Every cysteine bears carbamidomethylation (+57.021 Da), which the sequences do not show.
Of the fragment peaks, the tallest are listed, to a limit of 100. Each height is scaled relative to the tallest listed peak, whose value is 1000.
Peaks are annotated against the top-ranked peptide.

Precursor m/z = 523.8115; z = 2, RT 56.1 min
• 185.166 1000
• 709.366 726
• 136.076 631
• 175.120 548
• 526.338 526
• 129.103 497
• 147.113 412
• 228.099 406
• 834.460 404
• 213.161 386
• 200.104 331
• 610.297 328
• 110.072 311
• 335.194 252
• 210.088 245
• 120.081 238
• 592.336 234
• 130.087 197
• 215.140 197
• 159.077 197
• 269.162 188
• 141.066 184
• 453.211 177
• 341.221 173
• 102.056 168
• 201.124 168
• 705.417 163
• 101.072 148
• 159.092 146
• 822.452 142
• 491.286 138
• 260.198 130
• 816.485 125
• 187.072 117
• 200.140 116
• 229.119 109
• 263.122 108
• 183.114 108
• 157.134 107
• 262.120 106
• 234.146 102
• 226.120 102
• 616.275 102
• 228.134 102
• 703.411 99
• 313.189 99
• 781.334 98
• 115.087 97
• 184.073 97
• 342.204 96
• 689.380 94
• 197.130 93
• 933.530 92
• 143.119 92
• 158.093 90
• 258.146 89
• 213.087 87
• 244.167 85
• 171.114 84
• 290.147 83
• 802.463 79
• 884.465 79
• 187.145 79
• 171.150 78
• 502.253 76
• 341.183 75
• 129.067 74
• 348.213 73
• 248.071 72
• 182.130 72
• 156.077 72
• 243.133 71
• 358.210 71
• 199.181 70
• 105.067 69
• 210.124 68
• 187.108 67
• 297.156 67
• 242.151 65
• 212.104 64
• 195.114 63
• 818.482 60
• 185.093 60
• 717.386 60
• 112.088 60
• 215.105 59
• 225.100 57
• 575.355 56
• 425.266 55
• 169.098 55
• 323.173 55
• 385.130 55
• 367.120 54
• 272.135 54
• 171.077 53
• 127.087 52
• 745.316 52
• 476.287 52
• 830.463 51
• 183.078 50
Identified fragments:
| m/z | ion |
|---|---|
| 147.11 | y1 +K |
| 234.15 | y2 +S |
| 335.19 | y3 +T |
| 491.29 | y5 +GV |
| 592.34 | y6 +T |
| 705.42 | y7 +I |
| 834.46 | y8 +E |
| 933.53 | y9 +V |
| 213.16 | b2 +IV |
| 342.20 | b3 +E |
| 129.10 | y1-H2O |
| 130.09 | y1-NH3 |
| 185.17 | a2 |
| 258.15 | internal TGV |
| 102.06 | imm(E) |
Proposed peptide: IVEITGVTSK
Assignment confidence: confident, 99%
PTMs: none | Formula: C46H83N11O16 | Theoretical neutral mass: 1045.6019 Da | Precursor mass error: +6.2 ppm | Share of listed intensity explained: 28% | Source protein: T-complex protein 1 subunit delta (CAALFM_C402780WA, A0A1D8PLN3) | Location: 376-385 | Organism: Candida albicans | Neutral mass: 1045.608 Da | Residues whose order the peaks leave open: G6-V7

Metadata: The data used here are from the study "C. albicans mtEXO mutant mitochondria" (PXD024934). Sample organism: Candida albicans. Sample conditions: material: isolated mitochondria; extract: FASP trypsin digest. enzyme=trypsin. Recorded with HCD fragmentation (instrument: LTQ Orbitrap Elite).